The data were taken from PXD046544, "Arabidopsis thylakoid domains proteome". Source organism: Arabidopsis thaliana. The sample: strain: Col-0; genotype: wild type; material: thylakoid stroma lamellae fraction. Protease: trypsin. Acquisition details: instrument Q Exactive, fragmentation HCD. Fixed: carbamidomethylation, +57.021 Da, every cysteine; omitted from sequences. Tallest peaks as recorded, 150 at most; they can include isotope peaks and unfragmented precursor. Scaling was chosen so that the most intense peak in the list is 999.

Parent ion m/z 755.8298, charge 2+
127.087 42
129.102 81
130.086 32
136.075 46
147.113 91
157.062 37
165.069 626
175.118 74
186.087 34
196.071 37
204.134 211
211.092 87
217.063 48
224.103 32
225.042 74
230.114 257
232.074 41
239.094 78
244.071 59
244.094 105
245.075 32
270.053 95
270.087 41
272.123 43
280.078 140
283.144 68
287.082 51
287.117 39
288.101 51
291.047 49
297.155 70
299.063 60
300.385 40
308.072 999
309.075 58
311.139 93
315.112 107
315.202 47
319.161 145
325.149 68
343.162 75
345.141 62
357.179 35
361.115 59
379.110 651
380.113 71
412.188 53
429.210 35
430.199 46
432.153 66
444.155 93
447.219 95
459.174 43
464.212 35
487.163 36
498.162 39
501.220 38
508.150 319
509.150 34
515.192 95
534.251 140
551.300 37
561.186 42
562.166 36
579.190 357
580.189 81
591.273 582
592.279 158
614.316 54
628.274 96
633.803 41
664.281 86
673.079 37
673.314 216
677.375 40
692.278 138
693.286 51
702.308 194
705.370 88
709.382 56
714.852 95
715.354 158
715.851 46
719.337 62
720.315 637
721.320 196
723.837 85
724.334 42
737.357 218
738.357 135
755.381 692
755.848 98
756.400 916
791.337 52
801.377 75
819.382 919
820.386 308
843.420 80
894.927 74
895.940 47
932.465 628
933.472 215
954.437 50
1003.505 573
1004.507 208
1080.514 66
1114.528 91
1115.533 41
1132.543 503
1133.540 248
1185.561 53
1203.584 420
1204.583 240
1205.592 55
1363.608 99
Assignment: M[+15.9949]CAEAIVEGSQN[+0.9840]GK
Match confidence: almost certain, 99%
Next best: n/a
Mods: oxidation on M1 and deamidation on N12
Elemental formula: C59H99N17O25S2
Theoretical neutral mass: 1509.6439 Da
Precursor error: +0.7 ppm
Bond coverage: 13 of 13
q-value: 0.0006
Protein match: Geranylgeranyl diphosphate reductase, chloroplastic (CHLP, Q9CA67)
Protein positions: 355-368
Taxon: Arabidopsis thaliana
Order not shown by the fragments: none
Matched peaks: b2 = 308.072; y8 = 819.382; b3 = 379.110; y7 = 720.315; y9 = 932.465; y6 = 591.273; y10 = 1003.505; y11 = 1132.543; y12 = 1203.584; b5 = 579.190; b4 = 508.150; y8 iso1 = 820.386; y11 iso1 = 1133.540; y12 iso1 = 1204.583; y9 iso1 = 933.472; y2 = 204.134; y10 iso1 = 1004.507; y7 iso1 = 721.320; y7-H2O = 702.308; y6 iso1 = 592.279; y3 = 319.161; y5 = 534.251; a2 = 280.078; b6 = 692.278; b3-CH4SO = 315.112; internal QN[+0.9840] = 244.094; y13 = 1363.608; b6-CH4SO = 628.274; y4 = 447.219; b5-CH4SO = 515.192; b4-CH4SO = 444.155; y1 = 147.113; y11-H2O = 1114.528; a6 = 664.281; b5 iso1 = 580.189; y1-H2O = 129.102; y8-H2O = 801.377; b3 iso1 = 380.113; internal CAEA = 432.153; internal CAE = 361.115; b2 iso1 = 309.075; y12 iso2 = 1205.592; b7 = 791.337; b6 iso1 = 693.286; internal AEA = 272.123; internal CA = 232.074; y11-H2O iso1 = 1115.533; y4-H2O = 429.210; b4 iso1 = 509.150; y1-NH3 = 130.086